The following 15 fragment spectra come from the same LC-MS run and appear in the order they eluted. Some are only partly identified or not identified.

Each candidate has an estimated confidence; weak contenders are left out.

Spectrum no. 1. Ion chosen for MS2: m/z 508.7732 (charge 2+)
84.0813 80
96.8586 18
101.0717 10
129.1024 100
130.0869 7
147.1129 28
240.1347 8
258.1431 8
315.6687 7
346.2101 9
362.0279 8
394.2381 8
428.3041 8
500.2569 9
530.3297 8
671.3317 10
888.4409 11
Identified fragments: 147.1129 [y1]; 346.2101 [y3]; 530.3297 [y5]; 394.2381 [y7^2+]; 671.3317 [b7]; 129.1024 [y1-18]; 130.0869 [y1-17]; 258.1431 [y2-17]; 500.2569 [parent-17^2+]; 84.0813 [imm K-17]; 101.0717 [imm Q]
Shortlist: {"GGDKEALAQK": 0.80, "KNADELAQK": 0.10}

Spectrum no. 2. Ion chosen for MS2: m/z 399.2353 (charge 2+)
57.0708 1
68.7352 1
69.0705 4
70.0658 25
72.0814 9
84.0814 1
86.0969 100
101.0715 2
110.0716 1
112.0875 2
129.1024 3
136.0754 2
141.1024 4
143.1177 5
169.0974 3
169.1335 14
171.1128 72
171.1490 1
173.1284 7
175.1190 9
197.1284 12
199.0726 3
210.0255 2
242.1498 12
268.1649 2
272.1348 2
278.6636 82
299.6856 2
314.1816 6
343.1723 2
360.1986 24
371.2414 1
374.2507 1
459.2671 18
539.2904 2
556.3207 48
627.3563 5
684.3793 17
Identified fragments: 175.1190 [y1]; 360.1986 [y3]; 459.2671 [y4]; 556.3207 [y5]; 278.6636 [y5^2+]; 627.3563 [y6]; 314.1816 [y6^2+]; 684.3793 [y7]; 171.1128 [b2]; 242.1498 [b3]; 272.1348 [y2-17]; 343.1723 [y3-17]; 539.2904 [y5-17]; 143.1177 [a2]; 141.1024 [internal-AP-28]; 169.0974 [internal-AP]; 169.1335 [internal-PV-28]; 197.1284 [internal-PV]; 268.1649 [internal-APV]; 70.0658 [imm P]; 72.0814 [imm V]; 86.0969 [imm L/I]; 112.0875 [imm R-17]
Shortlist: {"IGAPVANR": 0.99}

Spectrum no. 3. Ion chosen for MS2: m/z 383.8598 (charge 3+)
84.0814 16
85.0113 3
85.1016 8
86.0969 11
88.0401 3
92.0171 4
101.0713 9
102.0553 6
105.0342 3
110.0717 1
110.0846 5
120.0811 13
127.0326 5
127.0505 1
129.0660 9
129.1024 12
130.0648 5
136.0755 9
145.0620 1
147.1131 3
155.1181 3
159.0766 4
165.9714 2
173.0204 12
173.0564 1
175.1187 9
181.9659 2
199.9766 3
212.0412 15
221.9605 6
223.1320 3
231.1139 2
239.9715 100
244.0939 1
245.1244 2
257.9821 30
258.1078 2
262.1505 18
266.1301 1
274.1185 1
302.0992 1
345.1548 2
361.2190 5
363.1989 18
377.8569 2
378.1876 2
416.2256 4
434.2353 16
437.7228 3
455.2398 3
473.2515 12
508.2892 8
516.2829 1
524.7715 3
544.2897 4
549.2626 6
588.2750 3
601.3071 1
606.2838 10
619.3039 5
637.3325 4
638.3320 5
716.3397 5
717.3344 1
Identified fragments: 175.1187 [y1]; 262.1505 [y2]; 363.1989 [y3]; 434.2353 [y4]; 549.2626 [y5]; 606.2838 [y6]; 473.2515 [b4]; 544.2897 [b5]; 601.3071 [b6]; 716.3397 [b7]; 245.1244 [y2-17]; 416.2256 [y4-18]; 266.1301 [y5-18^2+]; 588.2750 [y6-18]; 455.2398 [b4-18]; 377.8569 [parent-18^3+]; 378.1876 [parent-17^3+]; 244.0939 [internal-AGD]; 345.1548 [internal-SWA]; 84.0814 [imm K-17]; 88.0401 [imm D]
Shortlist: {"KSWAAGDATSR": 0.99}
Probable second peptide in the scan: GAEFVSR, 2+, precursor 383.20. Ions: 129.0660 [b2]; 258.1078 [b3]; 361.2190 [y3]; 508.2892 [y4]; 637.3325 [y5]

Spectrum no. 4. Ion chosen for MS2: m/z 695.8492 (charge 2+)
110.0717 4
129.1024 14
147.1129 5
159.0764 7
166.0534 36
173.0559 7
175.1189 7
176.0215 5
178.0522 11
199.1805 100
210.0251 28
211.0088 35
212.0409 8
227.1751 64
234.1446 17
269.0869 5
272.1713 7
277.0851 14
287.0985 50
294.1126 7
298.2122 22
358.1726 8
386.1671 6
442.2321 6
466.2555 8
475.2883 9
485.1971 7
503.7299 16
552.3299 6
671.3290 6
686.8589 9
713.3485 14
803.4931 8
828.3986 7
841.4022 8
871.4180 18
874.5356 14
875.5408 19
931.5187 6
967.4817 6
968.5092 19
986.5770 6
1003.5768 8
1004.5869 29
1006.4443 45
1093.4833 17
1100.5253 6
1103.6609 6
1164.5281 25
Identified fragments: 166.0534 [y1]; 294.1126 [y2]; 1006.4443 [y9]; 503.7299 [y9^2+]; 1093.4833 [y10]; 1164.5281 [y11]; 227.1751 [b2]; 298.2122 [b3]; 277.0851 [y2-17]; 1100.5253 [y11-64]; 199.1805 [a2]; 159.0764 [internal-AS]; 442.2321 [internal-PTDK]
Shortlist: {"LIASPTDKAAEQM(ox)": 0.90}
Probable second peptide in the scan: DGNVEATKVGALSK, 2+, precursor 694.87. Ions: 147.1129 [y1]; 173.0559 [b2]; 234.1446 [y2]; 287.0985 [b3]; 386.1671 [b4]; 475.2883 [y5]; 874.5356 [y9]; 1003.5768 [y10]

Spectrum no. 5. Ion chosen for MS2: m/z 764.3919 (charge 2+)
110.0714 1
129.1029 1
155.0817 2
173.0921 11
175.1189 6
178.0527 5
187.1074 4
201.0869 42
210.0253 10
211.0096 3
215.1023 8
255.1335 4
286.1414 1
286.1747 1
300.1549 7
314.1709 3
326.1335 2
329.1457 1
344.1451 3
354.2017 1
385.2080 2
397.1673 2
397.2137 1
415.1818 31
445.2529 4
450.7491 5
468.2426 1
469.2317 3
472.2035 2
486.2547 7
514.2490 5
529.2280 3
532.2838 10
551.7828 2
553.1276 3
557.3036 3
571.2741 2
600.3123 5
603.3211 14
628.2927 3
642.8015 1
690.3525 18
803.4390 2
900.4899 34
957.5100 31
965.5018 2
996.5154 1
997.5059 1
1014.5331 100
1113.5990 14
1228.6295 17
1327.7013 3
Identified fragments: 175.1189 [y1]; 445.2529 [y4]; 532.2838 [y5]; 603.3211 [y6]; 690.3525 [y7]; 803.4390 [y8]; 900.4899 [y9]; 450.7491 [y9^2+]; 957.5100 [y10]; 1014.5331 [y11]; 1113.5990 [y12]; 557.3036 [y12^2+]; 1228.6295 [y13]; 1327.7013 [y14]; 201.0869 [b2]; 300.1549 [b3]; 415.1818 [b4]; 514.2490 [b5]; 571.2741 [b6]; 628.2927 [b7]; 997.5059 [y11-17]; 397.1673 [b4-18]; 173.0921 [a2]; 486.2547 [a5]; 155.0817 [internal-GP]; 187.1074 [internal-VD-28]; 215.1023 [internal-VD]; 314.1709 [internal-VDV]; 326.1335 [internal-EVD-18]; 329.1457 [internal-DVGG]; 344.1451 [internal-EVD]
Shortlist: {"AEVDVGGPLSASGNVR": 0.99}

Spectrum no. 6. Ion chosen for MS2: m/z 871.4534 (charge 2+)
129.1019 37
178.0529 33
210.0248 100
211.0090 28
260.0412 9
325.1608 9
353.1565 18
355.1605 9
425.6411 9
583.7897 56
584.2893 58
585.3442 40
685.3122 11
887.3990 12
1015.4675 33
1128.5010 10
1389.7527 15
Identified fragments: 1389.7527 [y12]; 353.1565 [b4]; 887.3990 [b9]; 1015.4675 [b10]; 685.3122 [b13^2+]; 325.1608 [a4]
Shortlist: {"GASHPHTAQQPQELKI": 0.90}

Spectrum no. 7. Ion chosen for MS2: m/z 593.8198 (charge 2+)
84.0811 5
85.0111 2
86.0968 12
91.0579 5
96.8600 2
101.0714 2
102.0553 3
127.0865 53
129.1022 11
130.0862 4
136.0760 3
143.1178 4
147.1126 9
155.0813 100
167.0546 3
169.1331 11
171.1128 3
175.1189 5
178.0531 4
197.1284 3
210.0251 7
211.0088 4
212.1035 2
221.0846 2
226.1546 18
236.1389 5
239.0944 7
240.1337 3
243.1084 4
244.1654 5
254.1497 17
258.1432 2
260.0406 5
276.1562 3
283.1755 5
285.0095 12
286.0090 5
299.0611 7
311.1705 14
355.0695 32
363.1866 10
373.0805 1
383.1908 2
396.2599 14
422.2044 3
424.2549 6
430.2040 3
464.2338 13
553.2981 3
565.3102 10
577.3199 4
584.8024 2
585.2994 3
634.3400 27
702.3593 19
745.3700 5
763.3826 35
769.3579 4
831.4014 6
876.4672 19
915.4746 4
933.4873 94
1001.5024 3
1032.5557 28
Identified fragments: 147.1126 [y1]; 276.1562 [y2]; 363.1866 [y3]; 464.2338 [y4]; 577.3199 [y5]; 634.3400 [y6]; 763.3826 [y7]; 876.4672 [y8]; 933.4873 [y9]; 1032.5557 [y10]; 565.3102 [y11^2+]; 155.0813 [b2]; 254.1497 [b3]; 311.1705 [b4]; 424.2549 [b5]; 553.2981 [b6]; 129.1022 [y1-18]; 130.0862 [y1-17]; 258.1432 [y2-18]; 745.3700 [y7-18]; 915.4746 [y9-18]; 236.1389 [b3-18]; 127.0865 [a2]; 226.1546 [a3]; 283.1755 [a4]; 396.2599 [a5]; 585.2994 [parent-17^2+]; 143.1178 [internal-GL-28]; 169.1331 [internal-PV-28]; 171.1128 [internal-GL]; 197.1284 [internal-PV]; 84.0811 [imm K-17]; 86.0968 [imm L/I]; 102.0553 [imm E]
Shortlist: {"GPVGLEGLTSEK": 0.99}

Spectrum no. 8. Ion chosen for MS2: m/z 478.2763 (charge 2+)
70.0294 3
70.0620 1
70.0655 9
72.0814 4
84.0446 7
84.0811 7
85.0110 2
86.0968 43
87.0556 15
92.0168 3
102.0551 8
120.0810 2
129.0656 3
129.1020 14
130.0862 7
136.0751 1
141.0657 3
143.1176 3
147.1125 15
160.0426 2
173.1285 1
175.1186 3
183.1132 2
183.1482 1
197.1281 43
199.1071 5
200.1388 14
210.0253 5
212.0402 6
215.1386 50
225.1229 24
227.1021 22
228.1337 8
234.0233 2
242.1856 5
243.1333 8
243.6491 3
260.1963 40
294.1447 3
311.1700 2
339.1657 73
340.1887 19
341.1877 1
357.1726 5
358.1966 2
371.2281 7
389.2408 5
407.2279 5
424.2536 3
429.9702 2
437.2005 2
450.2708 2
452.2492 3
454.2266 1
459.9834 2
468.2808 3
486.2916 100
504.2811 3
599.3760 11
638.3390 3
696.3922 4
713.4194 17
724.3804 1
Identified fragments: 147.1125 [y1]; 260.1963 [y2]; 389.2408 [y3]; 486.2916 [y4]; 243.6491 [y4^2+]; 599.3760 [y5]; 713.4194 [y6]; 243.1333 [b2]; 357.1726 [b3]; 129.1020 [y1-18]; 130.0862 [y1-17]; 242.1856 [y2-18]; 371.2281 [y3-18]; 468.2808 [y4-18]; 696.3922 [y6-17]; 225.1229 [b2-18]; 339.1657 [b3-18]; 452.2492 [b4-18]; 102.0551 [a1]; 215.1386 [a2]; 199.1071 [internal-PE-28]; 200.1388 [internal-LN-28]; 227.1021 [internal-PE]; 228.1337 [internal-LN]; 340.1887 [internal-LPE]; 454.2266 [internal-NLPE]; 70.0655 [imm P]; 84.0446 [imm E-18]; 84.0811 [imm K-17]; 86.0968 [imm L/I]; 87.0556 [imm N]
Shortlist: {"ELNLPELK": 0.99}

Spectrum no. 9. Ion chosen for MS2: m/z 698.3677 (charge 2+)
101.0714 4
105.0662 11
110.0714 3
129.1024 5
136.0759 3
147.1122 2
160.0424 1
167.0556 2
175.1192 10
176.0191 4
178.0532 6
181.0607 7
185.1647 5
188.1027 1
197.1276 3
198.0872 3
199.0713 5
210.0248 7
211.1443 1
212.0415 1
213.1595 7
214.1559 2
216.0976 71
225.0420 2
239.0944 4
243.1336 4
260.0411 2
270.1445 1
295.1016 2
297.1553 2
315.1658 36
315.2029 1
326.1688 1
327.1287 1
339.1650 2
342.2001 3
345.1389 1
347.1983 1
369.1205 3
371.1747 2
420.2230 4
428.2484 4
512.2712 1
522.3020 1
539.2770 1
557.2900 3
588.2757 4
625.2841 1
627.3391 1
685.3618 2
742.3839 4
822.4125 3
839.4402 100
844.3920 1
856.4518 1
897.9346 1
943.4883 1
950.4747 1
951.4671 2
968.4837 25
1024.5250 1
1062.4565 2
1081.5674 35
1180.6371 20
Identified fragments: 175.1192 [y1]; 522.3020 [y4]; 685.3618 [y5]; 742.3839 [y6]; 839.4402 [y7]; 420.2230 [y7^2+]; 968.4837 [y8]; 1081.5674 [y9]; 1180.6371 [y10]; 216.0976 [b2]; 315.1658 [b3]; 428.2484 [b4]; 557.2900 [b5]; 822.4125 [y7-17]; 950.4747 [y8-18]; 198.0872 [b2-18]; 199.0713 [b2-17]; 297.1553 [b3-18]; 539.2770 [b5-18]; 188.1027 [a2]; 185.1647 [internal-VL-28]; 213.1595 [internal-VL]; 243.1336 [internal-LE]; 342.2001 [internal-VLE]; 101.0714 [imm Q]; 136.0759 [imm Y]
Shortlist: {"SQVLEPGYAYLR": 0.99}

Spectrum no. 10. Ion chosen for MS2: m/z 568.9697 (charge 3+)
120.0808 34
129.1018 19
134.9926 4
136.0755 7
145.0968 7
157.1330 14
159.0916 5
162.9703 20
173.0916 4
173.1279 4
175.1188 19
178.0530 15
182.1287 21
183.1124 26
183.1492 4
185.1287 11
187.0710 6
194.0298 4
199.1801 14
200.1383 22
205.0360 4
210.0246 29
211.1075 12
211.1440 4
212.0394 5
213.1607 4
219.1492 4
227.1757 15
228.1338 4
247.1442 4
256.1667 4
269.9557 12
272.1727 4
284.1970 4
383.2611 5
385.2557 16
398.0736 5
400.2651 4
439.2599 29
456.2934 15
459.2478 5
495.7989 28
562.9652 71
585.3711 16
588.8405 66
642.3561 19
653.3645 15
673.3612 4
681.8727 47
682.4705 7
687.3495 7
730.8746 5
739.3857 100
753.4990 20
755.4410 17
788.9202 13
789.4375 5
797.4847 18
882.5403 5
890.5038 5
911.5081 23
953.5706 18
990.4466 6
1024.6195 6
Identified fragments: 175.1188 [y1]; 385.2557 [y3]; 439.2599 [y7^2+]; 495.7989 [y8^2+]; 588.8405 [y9^2+]; 653.3645 [y10^2+]; 681.8727 [y11^2+]; 739.3857 [y12^2+]; 788.9202 [y13^2+]; 228.1338 [b2]; 673.3612 [y11-17^2+]; 730.8746 [y12-17^2+]; 211.1075 [b2-17]; 200.1383 [a2]; 562.9652 [parent-18^3+]; 183.1492 [internal-PL-28]; 187.0710 [internal-GE]; 211.1440 [internal-PL]; 159.0916 [imm W]
Shortlist: {"QVDGEWLAQHRPLR": 0.99}
Probable second peptide in the scan: IAAEALLAPIR, 2+, precursor 569.35. Ions: 185.1287 [b2]; 256.1667 [b3]; 456.2934 [y4]; 753.4990 [y7]; 882.5403 [y8]; 953.5706 [y9]; 1024.6195 [y10]

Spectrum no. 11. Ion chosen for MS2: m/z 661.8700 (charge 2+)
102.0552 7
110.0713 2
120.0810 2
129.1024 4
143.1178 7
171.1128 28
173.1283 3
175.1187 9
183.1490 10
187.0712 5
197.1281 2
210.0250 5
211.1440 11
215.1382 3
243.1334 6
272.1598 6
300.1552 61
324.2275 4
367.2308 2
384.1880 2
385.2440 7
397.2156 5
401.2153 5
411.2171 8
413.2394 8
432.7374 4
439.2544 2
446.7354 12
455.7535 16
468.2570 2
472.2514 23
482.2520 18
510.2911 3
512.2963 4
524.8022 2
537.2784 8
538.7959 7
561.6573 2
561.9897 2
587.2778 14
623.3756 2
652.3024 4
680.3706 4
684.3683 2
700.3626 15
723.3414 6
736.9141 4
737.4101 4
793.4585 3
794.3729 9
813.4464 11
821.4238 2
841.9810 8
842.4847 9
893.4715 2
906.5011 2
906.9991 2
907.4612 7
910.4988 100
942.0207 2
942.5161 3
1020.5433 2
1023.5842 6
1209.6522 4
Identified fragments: 175.1187 [y1]; 401.2153 [y3]; 472.2514 [y4]; 587.2778 [y5]; 700.3626 [y6]; 813.4464 [y7]; 910.4988 [y8]; 455.7535 [y8^2+]; 1023.5842 [y9]; 512.2963 [y9^2+]; 1209.6522 [y11]; 171.1128 [b2]; 300.1552 [b3]; 413.2394 [b4]; 510.2911 [b5]; 623.3756 [b6]; 384.1880 [y3-17]; 893.4715 [y8-17]; 143.1178 [a2]; 272.1598 [a3]; 385.2440 [a4]; 183.1490 [internal-LP-28]; 187.0712 [internal-GE]; 211.1440 [internal-LP]; 215.1382 [internal-EL-28]; 243.1334 [internal-EL]; 324.2275 [internal-LPL]; 439.2544 [internal-PLLD]; 102.0552 [imm E]
Shortlist: {"LGELPLLDAPER": 0.99}

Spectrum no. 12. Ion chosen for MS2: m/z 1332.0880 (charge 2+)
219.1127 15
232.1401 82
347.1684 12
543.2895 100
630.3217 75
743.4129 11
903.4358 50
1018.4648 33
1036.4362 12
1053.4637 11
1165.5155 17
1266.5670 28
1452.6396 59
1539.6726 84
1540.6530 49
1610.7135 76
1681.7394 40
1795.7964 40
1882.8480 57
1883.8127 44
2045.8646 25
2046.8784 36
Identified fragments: 232.1401 [y2]; 347.1684 [y3]; 543.2895 [y5]; 630.3217 [y6]; 743.4129 [y7]; 903.4358 [y8]; 1018.4648 [y9]; 1165.5155 [y10]; 1266.5670 [y11]; 1452.6396 [y13]; 1539.6726 [y14]; 1610.7135 [y15]; 1681.7394 [y16]; 1795.7964 [y17]; 1882.8480 [y18]; 2045.8646 [y19]; 219.1127 [b2]; 1053.4637 [b10]; 1036.4362 [b10-17]; 2046.8784 [y19 isotope]
Shortlist: {"AFVNGEYSNAASGETFDC(cam)LSPVDGR": 0.99}

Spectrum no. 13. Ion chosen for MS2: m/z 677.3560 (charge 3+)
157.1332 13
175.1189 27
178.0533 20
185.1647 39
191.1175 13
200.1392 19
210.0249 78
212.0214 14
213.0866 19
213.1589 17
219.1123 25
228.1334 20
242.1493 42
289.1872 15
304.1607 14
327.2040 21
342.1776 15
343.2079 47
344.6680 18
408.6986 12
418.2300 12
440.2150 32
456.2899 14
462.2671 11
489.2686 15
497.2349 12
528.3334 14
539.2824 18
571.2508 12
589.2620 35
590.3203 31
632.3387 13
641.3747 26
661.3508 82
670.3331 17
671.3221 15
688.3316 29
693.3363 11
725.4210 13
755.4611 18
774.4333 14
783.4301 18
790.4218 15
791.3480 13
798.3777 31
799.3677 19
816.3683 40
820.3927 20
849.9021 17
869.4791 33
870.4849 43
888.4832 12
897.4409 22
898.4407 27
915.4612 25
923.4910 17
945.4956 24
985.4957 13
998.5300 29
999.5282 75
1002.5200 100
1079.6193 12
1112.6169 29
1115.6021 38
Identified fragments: 289.1872 [y3]; 418.2300 [y4]; 489.2686 [y5]; 590.3203 [y6]; 661.3508 [y7]; 774.4333 [y8]; 888.4832 [y9]; 945.4956 [y10]; 1002.5200 [y11]; 1115.6021 [y12]; 589.2620 [b5]; 688.3316 [b6]; 915.4612 [b8]; 200.1392 [y2-18]; 870.4849 [y9-18]; 985.4957 [y11-17]; 213.0866 [b2-17]; 571.2508 [b5-18]; 798.3777 [b7-18]; 799.3677 [b7-17]; 897.4409 [b8-18]; 898.4407 [b8-17]; 228.1334 [internal-IGG]; 327.2040 [internal-VQV]; 342.1776 [internal-IGGN]; 440.2150 [internal-PDVQ]; 539.2824 [internal-PDVQV]
Shortlist: {"QTFPDVQVIGGNIATAEAAK": 0.99}
Probable second peptide in the scan: AGLLEDLNALPAR, 2+, precursor 676.88. Ions: 175.1189 [y1]; 242.1493 [b3]; 343.2079 [y3]; 456.2899 [y4]; 641.3747 [y6]; 869.4791 [y8]; 998.5300 [y9]

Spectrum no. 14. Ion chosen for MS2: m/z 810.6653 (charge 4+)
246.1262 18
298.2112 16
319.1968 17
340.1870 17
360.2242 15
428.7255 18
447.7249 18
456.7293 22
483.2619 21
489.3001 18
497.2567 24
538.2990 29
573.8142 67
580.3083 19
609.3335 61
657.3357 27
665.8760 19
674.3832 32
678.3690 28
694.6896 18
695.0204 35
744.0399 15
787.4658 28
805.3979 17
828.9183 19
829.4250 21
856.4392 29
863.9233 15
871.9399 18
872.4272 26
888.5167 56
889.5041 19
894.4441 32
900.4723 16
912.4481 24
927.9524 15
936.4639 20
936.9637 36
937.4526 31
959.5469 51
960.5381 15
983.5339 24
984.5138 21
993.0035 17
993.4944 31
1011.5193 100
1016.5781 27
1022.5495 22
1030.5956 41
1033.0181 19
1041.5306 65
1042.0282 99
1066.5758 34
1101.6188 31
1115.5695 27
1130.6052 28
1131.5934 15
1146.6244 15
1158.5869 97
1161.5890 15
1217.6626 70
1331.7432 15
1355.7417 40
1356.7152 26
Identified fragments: 319.1968 [y3]; 489.3001 [y5]; 1022.5495 [y10]; 580.3083 [y11^2+]; 1355.7417 [y13]; 678.3690 [y13^2+]; 871.9399 [y17^2+]; 936.4639 [y18^2+]; 993.0035 [y19^2+]; 1041.5306 [y20^2+]; 694.6896 [y20^3+]; 829.4250 [y24^3+]; 657.3357 [b6]; 912.4481 [b9]; 456.7293 [b9^2+]; 1011.5193 [b10]; 1158.5869 [b11]; 889.5041 [y9-18]; 927.9524 [y18-17^2+]; 1033.0181 [y20-17^2+]; 894.4441 [b9-18]; 447.7249 [b9-18^2+]; 497.2567 [b10-18^2+]; 340.1870 [internal-PLE]; 695.0204 [y20^3+ isotope]; 936.9637 [y18^2+ isotope]; 1042.0282 [y20^2+ isotope]
Shortlist: {"SGLDRQPGTVFPLESNGEPVHDFASLGLTAK": 0.90}
Probable second peptide in the scan: AILVIAEHNNAALAAATLNTVAAAK, 3+, precursor 811.13. Ions: 298.2112 [b3]; 360.2242 [y4]; 674.3832 [y7]; 787.4658 [y8]; 888.5167 [y9]; 959.5469 [y10]; 1101.6188 [y12]; 1146.6244 [b11]; 1217.6626 [b12]

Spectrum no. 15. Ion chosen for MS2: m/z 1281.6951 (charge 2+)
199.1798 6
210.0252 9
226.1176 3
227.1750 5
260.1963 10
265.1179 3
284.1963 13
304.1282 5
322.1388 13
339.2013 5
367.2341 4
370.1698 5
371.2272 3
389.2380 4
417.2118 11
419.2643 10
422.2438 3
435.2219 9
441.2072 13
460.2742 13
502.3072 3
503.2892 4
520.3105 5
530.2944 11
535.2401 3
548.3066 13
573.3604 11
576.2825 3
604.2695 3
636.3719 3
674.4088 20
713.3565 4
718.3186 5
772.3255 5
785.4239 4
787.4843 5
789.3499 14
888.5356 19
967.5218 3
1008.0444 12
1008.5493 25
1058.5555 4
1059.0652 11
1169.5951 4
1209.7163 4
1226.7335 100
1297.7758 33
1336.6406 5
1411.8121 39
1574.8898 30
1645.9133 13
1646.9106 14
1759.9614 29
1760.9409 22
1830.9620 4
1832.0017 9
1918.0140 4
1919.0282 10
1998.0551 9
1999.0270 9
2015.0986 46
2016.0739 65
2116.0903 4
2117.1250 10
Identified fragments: 260.1963 [y2]; 389.2380 [y3]; 460.2742 [y4]; 573.3604 [y5]; 674.4088 [y6]; 787.4843 [y7]; 888.5356 [y8]; 1226.7335 [y11]; 1297.7758 [y12]; 1411.8121 [y13]; 1574.8898 [y14]; 1645.9133 [y15]; 1759.9614 [y16]; 1830.9620 [y17]; 1918.0140 [y18]; 2015.0986 [y19]; 1008.0444 [y19^2+]; 2116.0903 [y20]; 1058.5555 [y20^2+]; 227.1750 [b2]; 284.1963 [b3]; 548.3066 [b5]; 1336.6406 [b13]; 371.2272 [y3-18]; 1209.7163 [y11-17]; 1998.0551 [y19-17]; 530.2944 [b5-18]; 785.4239 [b8-18]; 199.1798 [a2]; 520.3105 [a5]; 226.1176 [internal-PQ]; 265.1179 [internal-YT]; 304.1282 [internal-GYT-18]; 322.1388 [internal-GYT]; 339.2013 [internal-PQL]; 370.1698 [internal-PSAN]; 435.2219 [internal-LGYT]; 441.2072 [internal-PSANA]; 604.2695 [internal-PSANAY]; 1008.5493 [y19^2+ isotope]; 1646.9106 [y15 isotope]
Shortlist: {"LLGYTPSANAYNAPQLTLTLAELK": 0.99}

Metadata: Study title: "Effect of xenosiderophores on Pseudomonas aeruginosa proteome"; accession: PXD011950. Taxonomy: Pseudomonas aeruginosa PAO1. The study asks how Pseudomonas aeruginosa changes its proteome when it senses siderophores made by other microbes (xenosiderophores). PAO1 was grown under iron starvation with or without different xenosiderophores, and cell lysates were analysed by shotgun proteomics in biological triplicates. The sample: strain: PAO1; material: cell lysate; medium: iron-starvation medium. Protein digestion was performed with trypsin. What were the spectra measured on? Q Exactive.